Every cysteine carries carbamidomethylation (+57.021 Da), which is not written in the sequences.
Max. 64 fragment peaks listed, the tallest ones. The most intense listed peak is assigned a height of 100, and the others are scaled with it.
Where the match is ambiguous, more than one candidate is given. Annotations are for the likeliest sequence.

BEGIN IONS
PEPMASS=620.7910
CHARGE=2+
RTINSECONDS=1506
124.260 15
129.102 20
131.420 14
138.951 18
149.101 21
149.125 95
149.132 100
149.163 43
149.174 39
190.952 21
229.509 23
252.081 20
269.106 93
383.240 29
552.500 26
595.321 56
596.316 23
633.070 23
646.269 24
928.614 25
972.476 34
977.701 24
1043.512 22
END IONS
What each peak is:
m/z 383.240: y3 +HVK
m/z 595.321: y5 +PD
m/z 972.476: y8 +YVD
m/z 269.106: b2 +MH
m/z 646.269: b5 +YVD
m/z 129.102: y1-H2O
Peptide: MHYVDPDHVK, good
Calculated mass: 1239.5706 Da | Matched intensity: 32% | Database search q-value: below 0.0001 | Protein match: Lactosylceramide alpha-2,3-sialyltransferase (ST3GAL5, Q9UNP4) | Species: Homo sapiens

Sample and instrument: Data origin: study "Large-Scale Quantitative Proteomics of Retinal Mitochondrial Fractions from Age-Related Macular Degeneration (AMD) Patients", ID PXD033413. Sample from Homo sapiens. Recorded for this sample: material: retinal pigment epithelium, organelle-enriched fraction; clinical group: early AMD (Minnesota Grading System stage 2). Peptides were produced with trypsin as the protease. Measurements were performed with Orbitrap Fusion Lumos as the instrument.